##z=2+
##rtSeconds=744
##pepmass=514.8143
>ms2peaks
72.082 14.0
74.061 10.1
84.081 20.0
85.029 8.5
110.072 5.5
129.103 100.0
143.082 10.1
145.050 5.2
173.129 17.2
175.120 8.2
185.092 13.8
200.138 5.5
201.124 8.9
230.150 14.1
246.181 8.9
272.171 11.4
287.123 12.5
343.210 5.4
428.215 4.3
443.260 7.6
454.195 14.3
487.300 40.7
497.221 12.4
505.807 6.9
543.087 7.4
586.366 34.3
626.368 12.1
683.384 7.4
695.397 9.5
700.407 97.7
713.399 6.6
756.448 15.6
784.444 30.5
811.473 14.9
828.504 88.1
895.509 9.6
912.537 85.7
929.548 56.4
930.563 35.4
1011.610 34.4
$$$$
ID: VTKNVSKPR
Match confidence: very high, 99%
PTMs: none
Chemical formula: C44H81N15O13
Precursor mass error: +0.2 ppm
Share of listed intensity explained: 60%
Bond coverage: 7 of 8
From protein: Large ribosomal subunit protein eL36 (RPL36, Q9Y3U8)
Residues: 17-25
Measured neutral mass: 1027.614 Da
Order taken from the database: S6-K7
Marked peaks:
175.12	y1
272.17	y2
487.30	y4
586.37	y5
700.41	y6
828.50	y7
929.55	y8
201.12	b2
443.26	b4
683.38	y6-NH3
811.47	y7-NH3
912.54	y8-NH3
173.13	a2
505.81	p-H2O²⁺
230.15	internal-TK
72.08	immonium V
74.06	immonium T
84.08	immonium K-NH3

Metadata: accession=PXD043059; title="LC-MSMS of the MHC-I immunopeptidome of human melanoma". The sample material stems from Homo sapiens. The sample: extract: MHC class I immunoprecipitated peptides. The peptides were analyzed without enzymatic digestion. Mass spectrometer: orbitrap.